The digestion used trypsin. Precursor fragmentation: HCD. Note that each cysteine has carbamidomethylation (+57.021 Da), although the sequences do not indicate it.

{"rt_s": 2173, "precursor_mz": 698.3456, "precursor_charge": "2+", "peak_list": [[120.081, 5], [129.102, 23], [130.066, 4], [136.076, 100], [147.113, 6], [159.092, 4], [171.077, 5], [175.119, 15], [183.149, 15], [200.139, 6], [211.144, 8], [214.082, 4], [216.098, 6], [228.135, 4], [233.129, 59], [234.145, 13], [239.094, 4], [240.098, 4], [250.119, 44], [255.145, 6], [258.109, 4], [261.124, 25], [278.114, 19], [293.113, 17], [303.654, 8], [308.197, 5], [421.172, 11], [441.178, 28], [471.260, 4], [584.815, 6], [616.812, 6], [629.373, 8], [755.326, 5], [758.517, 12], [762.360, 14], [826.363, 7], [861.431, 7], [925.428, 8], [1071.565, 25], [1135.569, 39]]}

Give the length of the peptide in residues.
Length: 13 residues.

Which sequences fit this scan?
{"YPPIVASM[+15.9949]TADSK": "99%"}

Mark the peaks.
129.102 [y1-H2O]; 136.076 [imm Y]; 147.113 [y1]; 183.149 [PI-CO internal]; 211.144 [PI internal]; 233.129 [a2]; 234.145 [y2]; 261.124 [b2]; 308.197 [PPI internal]; 471.260 [b4]; 584.815 [y12-CH4SO^2+]; 616.812 [y12^2+]; 755.326 [y7]; 762.360 [y8-CH4SO]; 826.363 [y8]; 861.431 [y9-CH4SO]; 925.428 [y9]; 1071.565 [y11-CH4SO]; 1135.569 [y11]